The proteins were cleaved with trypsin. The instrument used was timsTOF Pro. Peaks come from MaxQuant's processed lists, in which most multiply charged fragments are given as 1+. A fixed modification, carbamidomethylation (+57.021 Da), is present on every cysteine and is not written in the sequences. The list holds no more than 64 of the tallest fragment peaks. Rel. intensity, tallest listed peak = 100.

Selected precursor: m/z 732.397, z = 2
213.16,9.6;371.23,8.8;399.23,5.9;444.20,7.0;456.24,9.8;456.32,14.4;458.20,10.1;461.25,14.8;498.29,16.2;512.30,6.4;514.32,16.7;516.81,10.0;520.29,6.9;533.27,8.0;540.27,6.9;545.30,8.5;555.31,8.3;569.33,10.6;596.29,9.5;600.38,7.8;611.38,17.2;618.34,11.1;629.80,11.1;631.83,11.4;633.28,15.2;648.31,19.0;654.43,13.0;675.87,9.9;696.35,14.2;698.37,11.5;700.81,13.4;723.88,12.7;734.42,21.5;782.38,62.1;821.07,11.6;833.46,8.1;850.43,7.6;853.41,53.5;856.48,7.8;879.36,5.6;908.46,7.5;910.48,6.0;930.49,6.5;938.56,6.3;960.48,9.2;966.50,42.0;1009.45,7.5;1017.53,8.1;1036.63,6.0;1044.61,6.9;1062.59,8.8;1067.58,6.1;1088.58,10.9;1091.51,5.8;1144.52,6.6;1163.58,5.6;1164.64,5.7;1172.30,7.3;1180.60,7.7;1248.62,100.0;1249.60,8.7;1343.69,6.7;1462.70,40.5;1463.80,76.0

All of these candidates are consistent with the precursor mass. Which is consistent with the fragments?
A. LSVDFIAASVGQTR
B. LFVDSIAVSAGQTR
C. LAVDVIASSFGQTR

C. The matched b and y ions number 1 for A, 1 for B and 8 for C.

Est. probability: 0.99
Peak annotations:
mz,ion
399.23,b4
461.25,y4
498.29,b5
611.38,b6
723.88,p-NH3^2
782.38,y7
856.48,b9
966.50,y9
1163.58,y11-NH3
1180.60,y11
1463.80,p